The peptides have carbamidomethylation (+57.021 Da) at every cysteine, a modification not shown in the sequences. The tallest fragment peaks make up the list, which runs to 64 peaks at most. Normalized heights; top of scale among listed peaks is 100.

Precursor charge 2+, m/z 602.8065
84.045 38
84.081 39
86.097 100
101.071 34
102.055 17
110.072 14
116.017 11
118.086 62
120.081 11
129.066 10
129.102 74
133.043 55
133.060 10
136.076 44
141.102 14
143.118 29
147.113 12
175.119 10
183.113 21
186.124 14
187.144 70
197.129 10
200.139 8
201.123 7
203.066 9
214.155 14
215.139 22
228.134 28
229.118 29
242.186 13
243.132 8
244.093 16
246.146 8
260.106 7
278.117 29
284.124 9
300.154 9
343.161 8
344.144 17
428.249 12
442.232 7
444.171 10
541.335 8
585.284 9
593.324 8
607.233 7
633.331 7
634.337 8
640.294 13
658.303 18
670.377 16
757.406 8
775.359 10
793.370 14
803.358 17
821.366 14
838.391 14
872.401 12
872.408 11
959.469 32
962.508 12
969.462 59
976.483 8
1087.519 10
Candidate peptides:
  LKGELESSDQV (confidence 99%)
Modifications: none
Molecular formula: C50H85N13O21
Monoisotopic mass: 1203.5983 Da
Mass error: +0.1 ppm
Intensity explained: 38%
Backbone bonds with an ion: 7 of 10
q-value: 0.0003
Organism: Mus musculus
Measured neutral mass: 1203.598 Da
Cleavage: one end was not made by the enzyme
Peak labels:
84.045 38 immonium E-18
84.081 39 immonium K-17
86.097 100 immonium L/I
101.071 34 immonium Q
102.055 17 immonium E
110.072 14 ?
116.017 11 ?
118.086 62 y1
120.081 11 ?
129.066 10 ?
129.102 74 ?
133.043 55 ?
133.060 10 ?
136.076 44 ?
141.102 14 ?
143.118 29 ?
147.113 12 ?
175.119 10 ?
183.113 21 ?
186.124 14 ?
187.144 70 ?
197.129 10 ?
200.139 8 ?
201.123 7 ?
203.066 9 ?
214.155 14 ?
215.139 22 ?
228.134 28 y2-18
229.118 29 y2-17
242.186 13 b2
243.132 8 ?
244.093 16 ?
246.146 8 y2
260.106 7 ?
278.117 29 ?
284.124 9 ?
300.154 9 internal-GEL
343.161 8 y3-18
344.144 17 y3-17
428.249 12 b4
442.232 7 ?
444.171 10 ?
541.335 8 b5
585.284 9 ?
593.324 8 ?
607.233 7 ?
633.331 7 ?
634.337 8 ?
640.294 13 ?
658.303 18 ?
670.377 16 b6
757.406 8 b7
775.359 10 ?
793.370 14 ?
803.358 17 ?
821.366 14 ?
838.391 14 ?
872.401 12 ?
872.408 11 ?
959.469 32 b9
962.508 12 ?
969.462 59 ?
976.483 8 ?
1087.519 10 b10

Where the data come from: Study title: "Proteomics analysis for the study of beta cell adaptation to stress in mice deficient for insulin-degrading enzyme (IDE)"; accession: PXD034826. The sample under study is from Mus musculus. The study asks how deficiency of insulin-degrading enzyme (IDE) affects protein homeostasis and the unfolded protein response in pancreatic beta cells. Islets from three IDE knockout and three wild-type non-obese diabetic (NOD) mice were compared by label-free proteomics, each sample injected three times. Sample conditions: strain: NOD; material: pancreatic islets. Proteins were digested with trypsin. The instrument was timsTOF. Multiply charged fragments may be listed at their singly charged m/z, since the data were charge-deconvoluted.